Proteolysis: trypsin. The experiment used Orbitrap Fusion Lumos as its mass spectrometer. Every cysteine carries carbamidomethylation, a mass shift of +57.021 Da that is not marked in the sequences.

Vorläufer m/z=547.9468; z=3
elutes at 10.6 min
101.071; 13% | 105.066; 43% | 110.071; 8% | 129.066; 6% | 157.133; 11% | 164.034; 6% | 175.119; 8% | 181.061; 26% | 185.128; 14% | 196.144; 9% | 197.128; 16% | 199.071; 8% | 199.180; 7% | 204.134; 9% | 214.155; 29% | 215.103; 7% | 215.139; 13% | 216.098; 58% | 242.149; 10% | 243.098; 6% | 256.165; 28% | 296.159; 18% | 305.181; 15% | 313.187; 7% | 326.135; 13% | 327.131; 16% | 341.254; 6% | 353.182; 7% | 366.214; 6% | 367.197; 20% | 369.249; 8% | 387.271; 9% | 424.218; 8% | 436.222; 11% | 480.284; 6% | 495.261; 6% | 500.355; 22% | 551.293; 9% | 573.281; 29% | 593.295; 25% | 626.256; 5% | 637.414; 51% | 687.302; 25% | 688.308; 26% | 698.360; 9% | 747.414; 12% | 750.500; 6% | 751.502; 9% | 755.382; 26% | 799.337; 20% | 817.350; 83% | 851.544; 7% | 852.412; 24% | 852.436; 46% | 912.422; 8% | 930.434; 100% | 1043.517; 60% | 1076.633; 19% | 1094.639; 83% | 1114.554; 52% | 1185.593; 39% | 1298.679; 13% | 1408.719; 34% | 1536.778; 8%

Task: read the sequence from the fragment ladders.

The neutral mass calculated from the precursor m/z 547.9468 and charge 3+ is 1640.819 Da.

Take water plus a proton (19.018) as the start and read the y series from the C-terminus:
y2 204.134: +185.116 = a gap consistent with G + K
y3 305.181: +101.047 = T
y4 436.222: +131.041 = M
y5 573.281: +137.059 = H
y6 688.308: +115.027 = D
y7 817.350: +129.042 = E
y8 930.434: +113.084 = L/I
y9 1043.517: +113.083 = L/I
y10 1114.554: +71.037 = A
y11 1185.593: +71.039 = A
y12 1298.679: +113.086 = L/I
What is left from the last y ion to MH+: 343.15 = residues left unassigned

Together the steps give [gap 343.15]LAALLEDHMT[gap 185.116], with each open stretch written as its mass. Read L as L or I.

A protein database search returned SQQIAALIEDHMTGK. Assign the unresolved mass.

343.15 = SQQ (calculated 343.149)
185.116 = GK (calculated 185.116)
Peptide mass: 1640.819 Da (calculated).

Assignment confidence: 0.99
Fragment ions:
101.071 → immonium Q
110.071 → immonium H
157.133 → int IA-CO
185.128 → int IA
199.071 → b2-NH3+
204.134 → y2+
214.155 → int QI-CO
216.098 → b2+
242.149 → int QI
256.165 → int IAA
305.181 → y3+
313.187 → int QIA
327.131 → b3-NH3+
369.249 → int IAAL
436.222 → y4+
573.281 → y5+
593.295 → y11++
688.308 → y6+
799.337 → y7-H2O+
817.350 → y7+
912.422 → y8-H2O+
930.434 → y8+
1043.517 → y9+
1114.554 → y10+
1185.593 → y11+
1298.679 → y12+
1408.719 → y13-H2O+
1536.778 → y14-H2O+
Probably mixed in: ELPGFVNYR, charge 2, m/z 547.78; its peaks: y1+ 175.119, y4+ 551.293, y5+ 698.360, y6+ 755.382, y7+ 852.436